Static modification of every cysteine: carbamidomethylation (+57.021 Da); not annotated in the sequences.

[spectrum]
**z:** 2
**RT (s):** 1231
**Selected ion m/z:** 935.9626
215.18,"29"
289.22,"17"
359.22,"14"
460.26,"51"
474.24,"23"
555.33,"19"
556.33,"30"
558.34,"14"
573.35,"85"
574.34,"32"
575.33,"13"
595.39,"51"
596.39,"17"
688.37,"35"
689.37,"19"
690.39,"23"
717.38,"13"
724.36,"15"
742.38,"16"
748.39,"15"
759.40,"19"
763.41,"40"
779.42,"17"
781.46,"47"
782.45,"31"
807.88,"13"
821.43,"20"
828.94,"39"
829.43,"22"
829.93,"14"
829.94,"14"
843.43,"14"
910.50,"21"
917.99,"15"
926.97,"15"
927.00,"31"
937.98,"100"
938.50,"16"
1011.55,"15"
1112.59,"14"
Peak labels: y5 = 595.39; y6 = 724.36; y7 = 781.46; y8 = 910.50; y9 = 1011.55; y10 = 1112.59; y15^2+ = 828.94; b2 = 215.18; b4 = 460.26; b5 = 573.35; b6 = 688.37; b7 = 759.40; b5-H2O = 555.33; b5-NH3 = 556.33; b7-NH3 = 742.38; b8-NH3 = 843.43; y14^2+ or y7-H2O = 763.41; parent-H2O^2+ = 927.00; b5 iso1 = 574.34; y5 iso1 = 596.39; b6 iso1 = 689.37
Interpretation: TIMNIDATTEGENLHVL
Assignment confidence: 99%
Modified residues: none | Monoisotopic mass: 1869.9142 Da | Mass error: -1.9 ppm | Matched intensity: 61% | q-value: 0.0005 | Species: Saccharomyces cerevisiae | Specificity: one end was not made by the enzyme | Order not fixed by the main ion series: T1-I2, M3-N4, N13-L17

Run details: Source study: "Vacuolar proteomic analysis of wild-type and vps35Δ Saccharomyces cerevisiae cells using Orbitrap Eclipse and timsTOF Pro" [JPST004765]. The origin of the sample is Saccharomyces cerevisiae. Conditions of this sample: strain: BY4741; material: isolated vacuoles; genotype: vps35 deletion; time: stationary phase. Peptides were generated by digestion with trypsin. Expect fragment mass errors of up to 0.5 m/z.